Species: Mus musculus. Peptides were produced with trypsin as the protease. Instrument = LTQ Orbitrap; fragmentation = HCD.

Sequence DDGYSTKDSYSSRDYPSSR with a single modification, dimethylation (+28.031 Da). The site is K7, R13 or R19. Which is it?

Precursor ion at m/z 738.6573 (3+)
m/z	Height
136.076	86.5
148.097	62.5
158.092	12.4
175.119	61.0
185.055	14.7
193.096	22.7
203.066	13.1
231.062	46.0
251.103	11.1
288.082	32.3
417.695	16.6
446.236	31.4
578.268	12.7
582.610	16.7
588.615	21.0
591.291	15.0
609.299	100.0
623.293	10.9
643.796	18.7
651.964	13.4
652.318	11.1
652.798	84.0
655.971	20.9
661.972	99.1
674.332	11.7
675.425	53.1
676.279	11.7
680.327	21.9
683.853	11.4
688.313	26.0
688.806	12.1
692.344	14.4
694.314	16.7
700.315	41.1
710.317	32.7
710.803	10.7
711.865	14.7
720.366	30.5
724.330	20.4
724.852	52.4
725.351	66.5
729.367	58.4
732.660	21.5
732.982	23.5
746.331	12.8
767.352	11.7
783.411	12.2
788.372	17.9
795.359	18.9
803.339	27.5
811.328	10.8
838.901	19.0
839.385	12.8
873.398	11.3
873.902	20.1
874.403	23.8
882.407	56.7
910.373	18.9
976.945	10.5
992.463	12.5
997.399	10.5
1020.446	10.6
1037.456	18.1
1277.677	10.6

The modification must be on K7, not on R13, to fit y11++ at 652.798, y12++ at 710.317 and b8 at 910.373. Modification at K7 explains y1 at 175.119, y5 at 609.299 and y11++ at 652.798; modification at R19 does not. DDGYSTK[+28.0313]DSYSSRDYPSSR, with K7 as the site.

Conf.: 90%
Ion assignments: [(136.076, "Imm-Y"), (158.092, "y1-NH3"), (175.119, "y1"), (203.066, "a2"), (231.062, "b2"), (251.103, "int(YS)"), (288.082, "b3"), (446.236, "y4"), (591.291, "y5-H2O"), (609.299, "y5"), (643.796, "y11-H2O++"), (652.798, "y11++"), (661.972, "y17+++"), (700.315, "y18+++"), (710.317, "y12++"), (724.330, "y6"), (732.660, "precursor-H2O+++"), (732.982, "precursor-NH3+++"), (788.372, "y13++"), (795.359, "b7"), (803.339, "b14++"), (838.901, "y14++"), (873.398, "y15-H2O++"), (873.902, "y15-NH3++"), (874.403, "y15-NH3++ M+1"), (882.407, "y15++"), (910.373, "b8"), (992.463, "y17++"), (997.399, "b9"), (1020.446, "b18++"), (1037.456, "y9-NH3")]